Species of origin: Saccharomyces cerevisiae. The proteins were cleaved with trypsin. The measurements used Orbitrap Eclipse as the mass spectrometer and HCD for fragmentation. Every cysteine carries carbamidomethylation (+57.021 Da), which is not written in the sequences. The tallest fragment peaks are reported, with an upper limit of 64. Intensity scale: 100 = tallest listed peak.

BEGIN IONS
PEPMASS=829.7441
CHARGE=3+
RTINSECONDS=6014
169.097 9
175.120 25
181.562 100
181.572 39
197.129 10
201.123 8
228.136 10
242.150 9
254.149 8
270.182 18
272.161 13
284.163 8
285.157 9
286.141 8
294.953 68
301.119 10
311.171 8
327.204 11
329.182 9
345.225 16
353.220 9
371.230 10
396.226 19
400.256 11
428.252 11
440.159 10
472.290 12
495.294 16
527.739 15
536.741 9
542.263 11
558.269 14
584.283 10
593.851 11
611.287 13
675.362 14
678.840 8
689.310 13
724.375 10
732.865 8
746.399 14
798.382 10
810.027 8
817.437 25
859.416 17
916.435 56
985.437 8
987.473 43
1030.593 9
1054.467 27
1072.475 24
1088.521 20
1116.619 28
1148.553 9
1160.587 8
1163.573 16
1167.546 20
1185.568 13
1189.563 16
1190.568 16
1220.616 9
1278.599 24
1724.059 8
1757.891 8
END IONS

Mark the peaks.
175.120	y1
228.136	int. GGL
440.159	b3
527.739	b9-H2O++
536.741	b9++
558.269	y4
584.283	b10-H2O++
689.310	y5
859.416	y7
916.435	y8
985.437	b8
987.473	y9
1054.467	b9-H2O
1072.475	b9
1088.521	y10
1167.546	b10-H2O
1185.568	b10
1189.563	y11
1190.568	y11 M+1

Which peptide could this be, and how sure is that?
[Acetyl]-MEHPAYTLSLLTTAGGLMGYYR
Assignment confidence: very high
Other candidates: -

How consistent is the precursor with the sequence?
Calc. m/z 829.7397, error +5.2 ppm.

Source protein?
TMEM14 protein homolog YJR085C (YJR085C, P47131), residues 1 to 22.

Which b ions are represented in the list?
b3, b8, b9 and b10.